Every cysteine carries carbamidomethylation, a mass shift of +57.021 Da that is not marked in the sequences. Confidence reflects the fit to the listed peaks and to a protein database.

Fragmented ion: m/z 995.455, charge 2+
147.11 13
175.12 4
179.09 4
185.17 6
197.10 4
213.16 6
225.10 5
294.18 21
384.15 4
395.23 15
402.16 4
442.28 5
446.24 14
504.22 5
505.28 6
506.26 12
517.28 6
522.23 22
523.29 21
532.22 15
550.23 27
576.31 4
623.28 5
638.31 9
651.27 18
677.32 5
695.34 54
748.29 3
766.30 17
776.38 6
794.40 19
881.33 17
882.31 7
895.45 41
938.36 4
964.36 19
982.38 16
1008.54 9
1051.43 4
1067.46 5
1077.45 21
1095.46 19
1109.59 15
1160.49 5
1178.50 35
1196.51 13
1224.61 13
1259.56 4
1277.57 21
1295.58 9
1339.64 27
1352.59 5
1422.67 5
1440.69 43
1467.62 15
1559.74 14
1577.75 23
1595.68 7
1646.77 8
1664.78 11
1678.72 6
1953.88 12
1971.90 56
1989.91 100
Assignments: [(147.11, "y1 +K"), (294.18, "y2 +F"), (395.23, "y3 +T"), (523.29, "y4 +Q"), (638.31, "y5 +D"), (695.34, "y6 +G"), (794.40, "y7 +V"), (895.45, "y8 +T"), (1008.54, "y9 +I"), (1109.59, "y10 +T"), (1224.61, "y11 +D"), (1339.64, "y12 +D"), (1440.69, "y13 +T"), (1577.75, "y14 +H"), (1664.78, "y15 +S"), (550.23, "b5"), (651.27, "b6 +T"), (766.30, "b7 +D"), (881.33, "b8 +D"), (982.38, "b9 +T"), (1095.46, "b10 +I"), (1196.51, "b11 +T"), (1295.58, "b12 +V"), (1352.59, "b13 +G"), (1467.62, "b14 +D"), (1595.68, "b15 +Q"), (505.28, "y4-H2O"), (506.26, "y4-NH3"), (1422.67, "y13-H2O"), (1559.74, "y14-H2O"), (1646.77, "y15-H2O"), (532.22, "b5-H2O"), (748.29, "b7-H2O"), (964.36, "b9-H2O"), (1077.45, "b10-H2O"), (1178.50, "b11-H2O"), (1277.57, "b12-H2O"), (1678.72, "b16-H2O"), (522.23, "a5"), (623.28, "a6"), (1067.46, "a10"), (1989.91, "precursor"), (197.10, "int. SH-CO"), (225.10, "int. SH"), (402.16, "int. GDQT")]
Assignment: [-17.0265]-QDVSHTDDTITVGDQTFK [firm, 99%]
Monoisotopic mass: 1988.8963 Da
Cleavages seen: 15 of 17
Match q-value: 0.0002
Organism: Streptomyces rimosus
Stretches of unproven order: Q1-V3

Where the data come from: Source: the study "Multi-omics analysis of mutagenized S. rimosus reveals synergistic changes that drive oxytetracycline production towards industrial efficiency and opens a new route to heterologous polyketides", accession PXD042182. Organism(s): Streptomyces rimosus subsp. rimosus. Sample details: material: cells. Proteolytic enzyme: trypsin. What were the spectra measured on? Q Exactive HF. Where isotope peaks gave a fragment's charge, it was converted to its singly charged m/z.